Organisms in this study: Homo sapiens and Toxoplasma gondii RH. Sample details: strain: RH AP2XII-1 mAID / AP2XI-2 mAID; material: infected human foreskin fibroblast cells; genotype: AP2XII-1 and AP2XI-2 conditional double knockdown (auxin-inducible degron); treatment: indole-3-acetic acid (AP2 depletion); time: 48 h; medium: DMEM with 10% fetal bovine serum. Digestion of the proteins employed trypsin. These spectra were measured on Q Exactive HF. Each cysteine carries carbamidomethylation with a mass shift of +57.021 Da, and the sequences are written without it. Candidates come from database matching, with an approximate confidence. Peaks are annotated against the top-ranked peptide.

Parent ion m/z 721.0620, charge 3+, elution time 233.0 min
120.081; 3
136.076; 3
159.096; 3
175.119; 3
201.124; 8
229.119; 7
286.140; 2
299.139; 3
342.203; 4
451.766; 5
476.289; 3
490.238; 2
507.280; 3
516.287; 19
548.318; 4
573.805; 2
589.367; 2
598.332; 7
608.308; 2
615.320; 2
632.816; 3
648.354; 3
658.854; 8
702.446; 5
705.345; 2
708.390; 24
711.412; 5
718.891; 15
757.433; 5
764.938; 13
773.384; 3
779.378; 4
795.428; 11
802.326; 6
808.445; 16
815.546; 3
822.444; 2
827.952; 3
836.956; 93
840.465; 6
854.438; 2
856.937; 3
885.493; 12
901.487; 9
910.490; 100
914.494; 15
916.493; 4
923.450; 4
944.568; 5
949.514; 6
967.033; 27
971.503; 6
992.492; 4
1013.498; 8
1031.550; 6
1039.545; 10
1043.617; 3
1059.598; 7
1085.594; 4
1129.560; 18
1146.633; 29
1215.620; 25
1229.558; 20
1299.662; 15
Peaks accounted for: y1 = 175.12, y4 = 548.32, y7 2+ = 451.77, y8 2+ = 516.29, y9 2+ = 573.81, y11 2+ = 658.85, y12 2+ = 708.39, y14 2+ = 808.45, y15 2+ = 836.96, y16 2+ = 910.49, y17 2+ = 967.03, b2 = 229.12, b3 = 342.20, y7-NH3 = 885.49, y8-H2O 2+ = 507.28, y9-NH3 = 1129.56, y11-NH3 = 1299.66, y15-H2O 2+ = 827.95, y16-H2O 2+ = 901.49, b6-H2O = 615.32, a2 = 201.12, AVD internal = 286.14, immonium F = 120.08, immonium Y = 136.08
Assignment: DLLFGSIVAVDEPTRPIYR
Chance of being right: 0.99
Mods: none
Formula: C99H157N25O29
Precursor error: +2.9 ppm
Cleavages seen: 11 of 18
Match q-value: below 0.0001
Protein's organism: Homo sapiens
Measured neutral mass: 2160.164 Da
Order taken from the database: D1-L2, S6-I7, A9-V10, P13-R15, P16-Y18
Likely interfering peptide: YYECDVLPFMEIGSVAHK/3 at m/z 720.01, with y6 = 598.33, y7 = 711.41, y8 = 840.47, y9 = 971.50, y11 = 1215.62